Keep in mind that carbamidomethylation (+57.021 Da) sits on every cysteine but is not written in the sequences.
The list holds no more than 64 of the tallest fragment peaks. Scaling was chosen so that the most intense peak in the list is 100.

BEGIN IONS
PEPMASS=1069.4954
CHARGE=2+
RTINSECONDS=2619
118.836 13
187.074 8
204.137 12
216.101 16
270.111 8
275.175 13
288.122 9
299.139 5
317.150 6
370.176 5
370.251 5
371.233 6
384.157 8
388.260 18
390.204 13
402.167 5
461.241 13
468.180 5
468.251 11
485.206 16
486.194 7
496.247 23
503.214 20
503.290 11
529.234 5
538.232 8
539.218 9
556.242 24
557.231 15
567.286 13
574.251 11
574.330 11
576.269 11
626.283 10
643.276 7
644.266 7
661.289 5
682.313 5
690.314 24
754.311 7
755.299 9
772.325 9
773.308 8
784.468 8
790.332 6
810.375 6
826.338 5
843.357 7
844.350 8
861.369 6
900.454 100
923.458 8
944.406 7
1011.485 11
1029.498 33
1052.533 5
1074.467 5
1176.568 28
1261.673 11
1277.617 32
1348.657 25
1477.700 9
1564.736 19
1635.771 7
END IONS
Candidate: DATNTASEATFEPINDADAGK (99%)
Modifications: none; Elemental formula: C88H136N24O38; Protein match: ABC transporter ATP-binding protein (RAK27_07305, A0AAW9JT72); Protein positions: 342-362; Taxon: Carnobacterium maltaromaticum; Observed mass: 2136.976 Da; Order taken from the database: D1-A2, P13-I14, G20-K21
Peaks accounted for: 204.137 = y2, 275.175 = y3, 390.204 = y4, 461.241 = y5, 576.269 = y6, 690.314 = y7, 900.454 = y9, 1029.498 = y10, 1176.568 = y11, 1277.617 = y12, 1348.657 = y13, 1477.700 = y14, 1564.736 = y15, 1635.771 = y16, 187.074 = b2, 288.122 = b3, 402.167 = b4, 503.214 = b5, 574.251 = b6, 661.289 = b7, 790.332 = b8, 861.369 = b9, 1011.485 = y10-H2O, 270.111 = b3-H2O, 384.157 = b4-H2O, 485.206 = b5-H2O, 486.194 = b5-NH3, 556.242 = b6-H2O, 557.231 = b6-NH3, 643.276 = b7-H2O, 644.266 = b7-NH3, 772.325 = b8-H2O, 773.308 = b8-NH3, 843.357 = b9-H2O, 844.350 = b9-NH3, 944.406 = b10-H2O, 216.101 = internal TN, 299.139 = internal TNT-H2O, 317.150 = internal TNT, 626.283 = internal PINDAD

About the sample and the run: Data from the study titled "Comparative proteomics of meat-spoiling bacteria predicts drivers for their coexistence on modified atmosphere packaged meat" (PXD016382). The sample: material: bacterial cells; medium: meat simulation medium; time: exponential growth phase. For digestion, trypsin was used. Acquired on Q Exactive HF-X with HCD.